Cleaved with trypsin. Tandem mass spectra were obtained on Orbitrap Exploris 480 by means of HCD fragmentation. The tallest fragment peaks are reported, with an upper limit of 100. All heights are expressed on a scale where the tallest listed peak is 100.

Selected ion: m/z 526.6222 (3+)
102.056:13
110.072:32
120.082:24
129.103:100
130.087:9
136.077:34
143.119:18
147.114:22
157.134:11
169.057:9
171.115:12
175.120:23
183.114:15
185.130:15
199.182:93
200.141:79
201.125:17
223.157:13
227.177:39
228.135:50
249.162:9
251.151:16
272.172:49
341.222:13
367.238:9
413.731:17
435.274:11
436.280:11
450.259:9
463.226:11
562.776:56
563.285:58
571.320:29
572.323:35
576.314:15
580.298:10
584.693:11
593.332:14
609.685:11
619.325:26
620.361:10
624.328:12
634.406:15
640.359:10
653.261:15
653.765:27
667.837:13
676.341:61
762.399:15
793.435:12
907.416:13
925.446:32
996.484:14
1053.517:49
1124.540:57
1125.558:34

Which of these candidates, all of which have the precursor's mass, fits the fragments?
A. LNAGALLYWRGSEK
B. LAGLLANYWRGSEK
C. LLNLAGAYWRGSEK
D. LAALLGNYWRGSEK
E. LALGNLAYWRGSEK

C, that is, LLNLAGAYWRGSEK. Looking at matched b and y ions, we get 6 for A, 6 for B, 13 for C, 6 for D and 7 for E.

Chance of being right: 99%
Labelled peaks:
102.06 → imm E
129.10 → y1-H2O
130.09 → y1-NH3
136.08 → imm Y
147.11 → y1
157.13 → int(LA-CO)
185.13 → int(LA)
199.18 → a2
200.14 → int(LN-CO)
227.18 → b2
228.14 → int(LN)
341.22 → b3
463.23 → y7++
562.78 → y10++
571.32 → b10-NH3++
576.31 → y5
619.33 → y11++
667.84 → y12-NH3++
676.34 → y12++
762.40 → y6
925.45 → y7
996.48 → y8
1053.52 → y9
1124.54 → y10